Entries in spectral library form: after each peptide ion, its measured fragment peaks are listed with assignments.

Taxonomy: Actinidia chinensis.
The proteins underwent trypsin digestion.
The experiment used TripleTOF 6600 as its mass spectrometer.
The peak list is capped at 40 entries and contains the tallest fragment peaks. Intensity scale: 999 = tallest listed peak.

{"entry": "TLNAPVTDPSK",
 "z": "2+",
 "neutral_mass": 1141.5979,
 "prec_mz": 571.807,
 "mass": [101.071,158.092,186.087,187.144,215.139,228.134,327.166,329.182,331.198,372.205,382.210,383.195,400.219,413.203,446.224,464.741,547.271,562.800,563.292,598.280,646.343,725.381,743.394,812.419,814.431,911.448,928.476,1052.527],
 "y": [15,36,57,490,223,15,28,205,127,81,28,19,185,44,27,24,58,20,36,12,27,11,999,17,231,65,937,23],
 "label": ["","internal NA-CO","internal NA","a2","b2","internal LN","","b3","y3","y7++","b4-H2O","b4-NH3","b4","internal PVTD","y4","y9++","y5","prec-H2O++","prec-NH3++","","y6","y7-H2O","y7","b8","y8","y9-NH3","y9",""]}
Posterior probability: 0.99

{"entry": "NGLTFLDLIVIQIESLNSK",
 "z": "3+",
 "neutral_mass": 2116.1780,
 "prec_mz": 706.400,
 "mass": [172.073,208.173,234.149,242.150,285.156,298.113,348.191,455.284,489.259,516.286,544.313,548.315,606.886,629.349,632.154,658.809,661.277,677.347,688.845,744.372,761.388,790.431,856.452,857.456,874.463,901.454,918.488,919.477,921.478,971.534,987.516,987.571,988.549,1031.579,1069.612,1086.607,1087.633,1130.637,1182.683,1243.737],
 "y": [91,227,227,272,454,165,295,136,136,139,136,273,136,230,136,182,227,547,182,227,182,999,136,275,454,182,593,136,136,136,232,457,184,652,182,318,139,863,136,227],
 "label": ["b2","","y2","internal IQ","b3","","y3","internal LDLI","","y9++","","","","","","","","y6","","","b7","y7","b8-H2O","b8-NH3","b8","y8-NH3","y8","","","","","","","y9","b10-NH3","b10","","y10","b11-NH3","y11"]}
Posterior probability: 0.99